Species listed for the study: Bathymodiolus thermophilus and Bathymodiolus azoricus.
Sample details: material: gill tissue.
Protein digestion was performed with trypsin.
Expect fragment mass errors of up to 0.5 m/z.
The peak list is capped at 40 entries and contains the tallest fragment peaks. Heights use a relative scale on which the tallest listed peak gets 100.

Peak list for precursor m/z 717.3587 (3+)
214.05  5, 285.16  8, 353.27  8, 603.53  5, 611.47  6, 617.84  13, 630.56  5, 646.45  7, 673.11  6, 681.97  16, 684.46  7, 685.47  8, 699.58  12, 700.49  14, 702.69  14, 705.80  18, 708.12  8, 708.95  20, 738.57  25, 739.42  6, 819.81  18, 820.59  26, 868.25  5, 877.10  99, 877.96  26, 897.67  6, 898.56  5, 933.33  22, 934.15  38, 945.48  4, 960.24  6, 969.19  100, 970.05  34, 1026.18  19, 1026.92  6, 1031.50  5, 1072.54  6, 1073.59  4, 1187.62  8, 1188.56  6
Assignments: 603.53 (y5); 617.84 (y11²⁺); 681.97 (y12²⁺); 738.57 (y13²⁺); 819.81 (y14²⁺); 877.10 (y15²⁺); 969.19 (y17²⁺); 646.45 (y17³⁺); 1026.18 (y18²⁺); 684.46 (y18³⁺); 214.05 (b2); 285.16 (b3); 933.33 (y8 or y16²⁺)
Likeliest peptide: VNALNYIQGDESDKFAHTK (prob. 0.99)
Elemental formula: C94H144N26O32
Bonds covered: 9 of 18
Precursor neutral mass: 2149.054 Da